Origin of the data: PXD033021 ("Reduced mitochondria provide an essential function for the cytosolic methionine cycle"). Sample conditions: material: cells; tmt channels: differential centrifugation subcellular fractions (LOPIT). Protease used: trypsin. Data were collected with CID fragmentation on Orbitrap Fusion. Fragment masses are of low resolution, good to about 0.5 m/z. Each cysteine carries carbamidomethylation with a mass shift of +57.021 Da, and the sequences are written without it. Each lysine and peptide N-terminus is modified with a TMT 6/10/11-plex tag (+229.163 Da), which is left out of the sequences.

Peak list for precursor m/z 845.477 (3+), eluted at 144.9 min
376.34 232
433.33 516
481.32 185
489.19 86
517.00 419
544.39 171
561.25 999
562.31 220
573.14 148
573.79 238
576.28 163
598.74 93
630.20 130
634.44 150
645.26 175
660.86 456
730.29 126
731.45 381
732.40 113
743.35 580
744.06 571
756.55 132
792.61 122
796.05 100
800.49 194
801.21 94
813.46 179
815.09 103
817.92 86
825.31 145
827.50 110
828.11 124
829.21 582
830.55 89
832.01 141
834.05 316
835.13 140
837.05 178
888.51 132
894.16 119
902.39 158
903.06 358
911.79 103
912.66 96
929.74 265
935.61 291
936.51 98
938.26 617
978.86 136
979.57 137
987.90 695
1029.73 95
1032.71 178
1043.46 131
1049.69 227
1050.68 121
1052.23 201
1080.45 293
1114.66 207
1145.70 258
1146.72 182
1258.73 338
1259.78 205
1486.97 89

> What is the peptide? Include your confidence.
FQEAQQAILNLNGFAVQGK
Probability correct: 99%

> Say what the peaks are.
y1 376.34, y2 433.33, y3 561.25, y5 731.45, y7 935.61, y8 1049.69, b3 634.44, b7++ 517.00, b8 1145.70, b9 1258.73, b11++ 743.35, b12++ 800.49, b13++ 829.21, b14++ 902.39, b15++ 938.26, b16++ 987.90, b18++ 1080.45, y3-NH3 544.39, b7 or y8-NH3 1032.71, y3 isotope 562.31, y5 isotope 732.40, y7 isotope 936.51, y8 isotope 1050.68, b8 isotope 1146.72, b9 isotope 1259.78

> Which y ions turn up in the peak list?
y1, y2, y3, y5, y7 and y8.